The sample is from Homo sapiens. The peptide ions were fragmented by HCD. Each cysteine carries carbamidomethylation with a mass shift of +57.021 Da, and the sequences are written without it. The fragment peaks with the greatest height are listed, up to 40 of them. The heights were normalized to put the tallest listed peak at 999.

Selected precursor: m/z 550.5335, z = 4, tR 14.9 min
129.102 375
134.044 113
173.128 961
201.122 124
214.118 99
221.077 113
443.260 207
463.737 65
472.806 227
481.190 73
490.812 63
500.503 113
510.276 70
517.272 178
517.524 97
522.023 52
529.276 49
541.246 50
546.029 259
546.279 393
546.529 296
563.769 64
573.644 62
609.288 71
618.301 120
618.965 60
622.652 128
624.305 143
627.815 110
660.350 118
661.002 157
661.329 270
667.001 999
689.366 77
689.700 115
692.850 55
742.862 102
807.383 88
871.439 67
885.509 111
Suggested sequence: SIKEKETEKSQSSKKPYSD
Certainty: confident, 99%
Runners-up: none
Theoretical neutral mass: 2198.1067 Da
Precursor mass error: -0.8 ppm
Bond coverage: 11 of 18
Measured neutral mass: 2198.105 Da
Matched peaks:
  134.04 y1
  173.13 a2
  201.12 b2
  221.08 y2
  481.19 y4
  500.50 y17++++
  546.03 prec-H2O++++
  546.28 prec-NH3++++
  546.53 prec-NH3++++ 13C
  563.77 y10++
  573.64 b15+++
  609.29 y5
  624.31 y16+++
  627.82 y11++
  660.35 b17+++
  667.00 y17+++
  689.37 b18+++
  689.70 b18+++ 13C
  742.86 y13++
  807.38 y14++
  871.44 y15++